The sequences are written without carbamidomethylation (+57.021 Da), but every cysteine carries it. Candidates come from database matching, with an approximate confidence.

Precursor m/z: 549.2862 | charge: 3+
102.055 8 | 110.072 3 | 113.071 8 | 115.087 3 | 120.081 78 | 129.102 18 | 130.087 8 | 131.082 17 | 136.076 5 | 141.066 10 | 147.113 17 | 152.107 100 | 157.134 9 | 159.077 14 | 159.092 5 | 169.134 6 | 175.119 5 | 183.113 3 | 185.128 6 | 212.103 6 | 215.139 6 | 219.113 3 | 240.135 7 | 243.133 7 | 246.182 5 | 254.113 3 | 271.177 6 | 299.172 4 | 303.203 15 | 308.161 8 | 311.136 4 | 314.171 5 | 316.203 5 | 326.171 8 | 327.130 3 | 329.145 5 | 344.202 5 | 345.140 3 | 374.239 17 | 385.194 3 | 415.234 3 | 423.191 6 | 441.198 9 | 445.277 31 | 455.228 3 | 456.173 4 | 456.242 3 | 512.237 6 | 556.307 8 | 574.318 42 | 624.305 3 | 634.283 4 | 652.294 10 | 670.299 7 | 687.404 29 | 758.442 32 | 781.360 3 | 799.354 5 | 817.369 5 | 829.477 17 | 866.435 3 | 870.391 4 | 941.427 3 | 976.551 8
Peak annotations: y1 at 147.11; y2 at 246.18; y3 at 303.20; y3(2+) at 152.11; y4 at 374.24; y5 at 445.28; y6 at 574.32; y7 at 687.40; y7(2+) at 344.20; y8 at 758.44; y9 at 829.48; y10 at 976.55; b2 at 159.08; b4 at 345.14; b6 at 670.30; b7 at 817.37; y1-H2O at 129.10; y1-NH3 at 130.09; y6-H2O at 556.31; b2-H2O at 141.07; b3-H2O at 212.10; b4-H2O at 327.13; b5-H2O at 456.17; b6-H2O at 652.29; b7-H2O at 799.35; b8-H2O at 870.39; b9-H2O at 941.43; a2 at 131.08; int. AL-CO at 157.13; int. AL at 185.13; int. LE-CO at 215.14; int. FA at 219.11; int. LE at 243.13; int. AAGV at 299.17; int. EK(+68.03)-H2O at 308.16; int. ALE at 314.17; int. EK(+68.03) at 326.17; int. EAAG at 329.15; int. K(+68.03)FA at 415.23; int. DEK(+68.03)-H2O at 423.19; int. DEK(+68.03) at 441.20; int. ADEK(+68.03) at 512.24; imm E at 102.06; imm F at 120.08
Likeliest peptide: GTADEK(+68.03)FAALEAAGVK, confident, 99%
Modifications: crotonylation on K6
Error: +0.5 ppm
Matched intensity: 88%
Bond coverage: 12 of 15
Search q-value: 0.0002
From protein: Succinate--CoA ligase [ADP-forming] subunit alpha (sucD, P0AGF1)
Precursor neutral mass: 1644.837 Da
Residues whose order the peaks leave open: G1-T2, A3-D4, E5-K6

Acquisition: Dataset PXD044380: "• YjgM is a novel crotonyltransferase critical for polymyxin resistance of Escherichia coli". Source organism: Escherichia coli. The digesting enzyme was trypsin. The instrument in this experiment was Q Exactive; ions were fragmented by HCD.